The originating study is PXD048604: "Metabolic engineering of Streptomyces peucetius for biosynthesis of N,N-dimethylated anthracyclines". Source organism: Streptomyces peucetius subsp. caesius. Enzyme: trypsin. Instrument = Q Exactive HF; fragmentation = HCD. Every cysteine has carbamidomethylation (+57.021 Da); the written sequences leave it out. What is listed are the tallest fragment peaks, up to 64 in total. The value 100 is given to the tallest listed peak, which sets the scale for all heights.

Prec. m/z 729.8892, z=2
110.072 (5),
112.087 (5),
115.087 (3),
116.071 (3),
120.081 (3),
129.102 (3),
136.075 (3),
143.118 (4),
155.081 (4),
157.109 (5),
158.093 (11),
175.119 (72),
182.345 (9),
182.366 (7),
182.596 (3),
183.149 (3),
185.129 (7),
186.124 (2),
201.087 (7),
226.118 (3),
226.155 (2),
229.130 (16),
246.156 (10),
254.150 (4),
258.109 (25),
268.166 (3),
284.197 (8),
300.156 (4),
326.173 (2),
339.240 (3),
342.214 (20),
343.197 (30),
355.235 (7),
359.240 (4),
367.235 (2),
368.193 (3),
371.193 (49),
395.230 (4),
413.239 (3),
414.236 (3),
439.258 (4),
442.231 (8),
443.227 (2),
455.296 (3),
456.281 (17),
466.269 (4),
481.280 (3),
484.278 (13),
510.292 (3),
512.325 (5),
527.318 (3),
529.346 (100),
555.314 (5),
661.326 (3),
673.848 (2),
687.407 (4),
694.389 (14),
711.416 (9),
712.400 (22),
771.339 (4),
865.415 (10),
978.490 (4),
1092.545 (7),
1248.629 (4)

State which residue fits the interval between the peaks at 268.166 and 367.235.
Between the peaks lies a gap of 99.069, matching valine (V), for which the residue mass is 99.068.

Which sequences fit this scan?
#1 LPGVNLGFAAQTDR (99%)

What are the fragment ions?
immonium R-17 = 112.087 | immonium F = 120.081 | y1-18 = 157.109 | y1-17 = 158.093 | y1 = 175.119 | a2 = 183.149 | b3 = 268.166 | a4 = 339.240 | b4 = 367.235 | b5 = 481.280 | y6 = 661.326 | y8 = 865.415 | y9 = 978.490 | y10 = 1092.545 | y12 = 1248.629